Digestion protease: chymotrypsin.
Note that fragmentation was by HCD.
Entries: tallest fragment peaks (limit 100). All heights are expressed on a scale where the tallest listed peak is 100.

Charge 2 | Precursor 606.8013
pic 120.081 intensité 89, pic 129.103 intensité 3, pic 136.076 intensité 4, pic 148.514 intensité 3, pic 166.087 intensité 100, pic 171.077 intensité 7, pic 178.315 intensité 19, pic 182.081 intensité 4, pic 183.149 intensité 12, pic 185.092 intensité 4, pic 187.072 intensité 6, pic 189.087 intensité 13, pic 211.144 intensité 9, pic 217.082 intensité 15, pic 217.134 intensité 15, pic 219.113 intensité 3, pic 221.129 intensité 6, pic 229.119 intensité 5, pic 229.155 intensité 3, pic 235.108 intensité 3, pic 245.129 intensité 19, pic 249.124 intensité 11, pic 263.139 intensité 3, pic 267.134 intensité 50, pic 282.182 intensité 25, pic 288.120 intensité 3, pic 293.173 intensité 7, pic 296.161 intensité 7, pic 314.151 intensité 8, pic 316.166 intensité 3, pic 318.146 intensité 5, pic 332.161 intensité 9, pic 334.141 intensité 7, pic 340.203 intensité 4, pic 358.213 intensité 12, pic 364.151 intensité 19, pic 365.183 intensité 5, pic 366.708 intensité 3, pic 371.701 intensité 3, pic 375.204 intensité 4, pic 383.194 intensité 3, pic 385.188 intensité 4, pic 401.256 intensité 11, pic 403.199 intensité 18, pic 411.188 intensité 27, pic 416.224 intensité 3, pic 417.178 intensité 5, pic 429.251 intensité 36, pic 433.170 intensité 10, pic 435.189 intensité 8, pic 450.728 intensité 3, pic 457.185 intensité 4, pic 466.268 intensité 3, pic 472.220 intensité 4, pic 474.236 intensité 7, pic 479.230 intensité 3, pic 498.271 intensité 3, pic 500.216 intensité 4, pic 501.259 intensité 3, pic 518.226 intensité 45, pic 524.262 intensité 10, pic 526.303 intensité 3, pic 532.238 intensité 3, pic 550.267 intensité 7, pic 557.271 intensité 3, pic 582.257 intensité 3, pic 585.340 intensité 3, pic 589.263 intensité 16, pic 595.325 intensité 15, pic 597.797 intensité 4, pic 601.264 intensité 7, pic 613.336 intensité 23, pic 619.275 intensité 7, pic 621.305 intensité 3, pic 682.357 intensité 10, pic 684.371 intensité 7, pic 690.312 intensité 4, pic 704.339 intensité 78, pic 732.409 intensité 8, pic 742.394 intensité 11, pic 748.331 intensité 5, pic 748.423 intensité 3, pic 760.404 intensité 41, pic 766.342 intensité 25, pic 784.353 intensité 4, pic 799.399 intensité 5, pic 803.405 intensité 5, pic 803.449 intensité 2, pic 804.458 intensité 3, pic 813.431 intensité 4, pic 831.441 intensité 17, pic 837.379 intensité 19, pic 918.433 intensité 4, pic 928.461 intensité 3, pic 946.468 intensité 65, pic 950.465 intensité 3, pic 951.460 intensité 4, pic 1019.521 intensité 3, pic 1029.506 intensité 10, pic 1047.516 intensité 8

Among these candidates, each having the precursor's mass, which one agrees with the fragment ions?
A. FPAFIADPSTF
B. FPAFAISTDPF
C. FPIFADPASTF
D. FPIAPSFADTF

D: FPIAPSFADTF.

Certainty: 90%
Other possibilities: PFIAPSFADTF (prob. 10%)
Ions assigned for the leading candidate: Imm-F at 120.081, y1 at 166.087, internal-PI-28 at 183.149, internal-PS at 185.092, internal-AD at 187.072, internal-DT-28 at 189.087, internal-PI at 211.144, internal-DT at 217.082, a2 at 217.134, internal-FA at 219.113, internal-SF at 235.108, b2 at 245.129, y2-18 at 249.124, y2 at 267.134, internal-PIA at 282.182, internal-ADT at 288.120, internal-PSF-18 at 314.151, internal-PSF at 332.161, internal-FAD at 334.141, b3-18 at 340.203, b3 at 358.213, y3-18 at 364.151, a4 at 401.256, internal-APSF at 403.199, b4 at 429.251, y4-18 at 435.189, internal-PIAPS at 466.268, internal-PSFAD at 518.226, b5 at 526.303, y5-18 at 582.257, a6 at 585.340, b6-18 at 595.325, prec-18(2+) at 597.797, b6 at 613.336, internal-PSFADT at 619.275, a7 at 732.409, b7-18 at 742.394, b7 at 760.404, y7-18 at 766.342, y7 at 784.353, a8 at 803.449, b8-18 at 813.431, b8 at 831.441, y8-18 at 837.379, b9-18 at 928.461, b9 at 946.468, y9-18 at 950.465, a10 at 1019.521, b10-18 at 1029.506, b10 at 1047.516